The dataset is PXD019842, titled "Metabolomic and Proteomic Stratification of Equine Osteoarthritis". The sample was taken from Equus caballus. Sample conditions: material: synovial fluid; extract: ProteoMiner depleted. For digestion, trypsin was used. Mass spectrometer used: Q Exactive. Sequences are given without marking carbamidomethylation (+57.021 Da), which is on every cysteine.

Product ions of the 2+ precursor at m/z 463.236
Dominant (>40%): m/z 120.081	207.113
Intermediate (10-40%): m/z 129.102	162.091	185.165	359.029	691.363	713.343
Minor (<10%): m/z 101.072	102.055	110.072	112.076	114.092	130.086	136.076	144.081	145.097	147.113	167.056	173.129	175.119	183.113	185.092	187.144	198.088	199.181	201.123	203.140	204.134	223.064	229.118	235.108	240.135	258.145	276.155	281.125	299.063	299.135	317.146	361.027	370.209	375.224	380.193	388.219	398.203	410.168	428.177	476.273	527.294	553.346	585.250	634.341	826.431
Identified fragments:
y1	147.113
y2	276.155
y3	375.224
y4	476.273
y6	634.341
y7	691.363
b2	235.108
y1-H2O	129.102
y1-NH3	130.086
y2-H2O	258.145
a2	207.113
int. TV-CO	173.129
int. TV-H2O	183.113
int. TV	201.123
int. VE	229.118
int. GGTT	317.146
imm(E)	102.055
imm(F)	120.081
Top candidate: SFGGTTVEK
Conf.: 99%
Not ruled out: -
Theoretical neutral mass: 924.4553 Da
Intensity explained: 63%
Cleavages seen: 6 of 8
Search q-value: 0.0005
Species: Equus caballus
Stretches of unproven order: S1-F2, G4-T5